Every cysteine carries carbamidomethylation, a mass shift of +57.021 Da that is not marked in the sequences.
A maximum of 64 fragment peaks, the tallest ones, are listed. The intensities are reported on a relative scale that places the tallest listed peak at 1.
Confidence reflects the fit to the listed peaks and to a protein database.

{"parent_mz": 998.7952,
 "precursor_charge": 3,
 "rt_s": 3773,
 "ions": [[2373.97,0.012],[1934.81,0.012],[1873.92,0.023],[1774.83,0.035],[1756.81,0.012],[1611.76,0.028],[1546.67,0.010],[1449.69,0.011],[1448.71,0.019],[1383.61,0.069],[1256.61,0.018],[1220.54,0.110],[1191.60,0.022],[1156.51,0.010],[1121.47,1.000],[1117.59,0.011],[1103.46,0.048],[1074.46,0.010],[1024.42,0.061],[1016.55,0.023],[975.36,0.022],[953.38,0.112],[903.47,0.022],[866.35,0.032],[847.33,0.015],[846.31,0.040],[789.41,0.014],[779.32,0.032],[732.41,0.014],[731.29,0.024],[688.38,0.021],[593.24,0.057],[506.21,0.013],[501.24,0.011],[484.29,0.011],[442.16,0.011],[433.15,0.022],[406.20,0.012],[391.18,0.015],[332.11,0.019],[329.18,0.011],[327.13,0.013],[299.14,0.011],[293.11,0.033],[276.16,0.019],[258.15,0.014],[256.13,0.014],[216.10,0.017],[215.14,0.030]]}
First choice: GLKNAGFTNITSEDYYVPASSWSDDEK
Reliability: firm, 99%
Lower-ranked matches: none in contention
Molecular formula: C132H192N32O48
Calculated monoisotopic mass: 2993.3567 Da
Precursor error: +2.4 ppm
Matched intensity: 88%
Protein match: S-adenosyl-L-methionine-dependent methyltransferase (SMACR_09155, A0A8S8ZG61)
Protein's organism: Sordaria macrospora
Neutral mass: 2993.364 Da
Residues the ladder does not order: G1-A5, G6-F7, S12-D14, E26-K27
Annotation: {"y10": 1121.47, "y8": 953.38, "y11": 1220.54, "y12": 1383.61, "y9": 1024.42, "y5": 593.24, "y19++": 1103.46, "b16": 1774.83, "y7": 866.35, "y6": 779.32, "IT internal": 215.14, "b15": 1611.76, "b17": 1873.92, "b10": 1016.55, "TSED internal": 433.15, "b9": 903.47, "b7": 688.38, "b14": 1448.71, "y2": 276.16, "SED internal": 332.11, "TN internal": 216.10, "y3": 391.18, "y2-H2O": 258.15, "PAS internal": 256.13, "b8": 789.41, "y4": 506.21, "YY internal": 327.13, "b16-H2O": 1756.81, "TNI internal": 329.18, "b11": 1117.59, "b5": 484.29, "YY-CO internal": 299.14, "DYY internal": 442.16, "y13": 1546.67}

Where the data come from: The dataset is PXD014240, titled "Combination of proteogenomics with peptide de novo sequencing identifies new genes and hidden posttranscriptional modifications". Sample origin: Sordaria macrospora. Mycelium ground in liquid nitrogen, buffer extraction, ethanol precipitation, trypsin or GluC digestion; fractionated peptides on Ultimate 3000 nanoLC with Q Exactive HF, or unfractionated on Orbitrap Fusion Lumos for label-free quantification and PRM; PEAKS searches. The sample: strain: R19027 (wild type); genotype: wild type; genome: PRJNA391581; material: mycelium; time: 7 days; medium: BMM liquid medium; method: trypsin digestion, pH 8. Enzymatic digestion was performed using trypsin.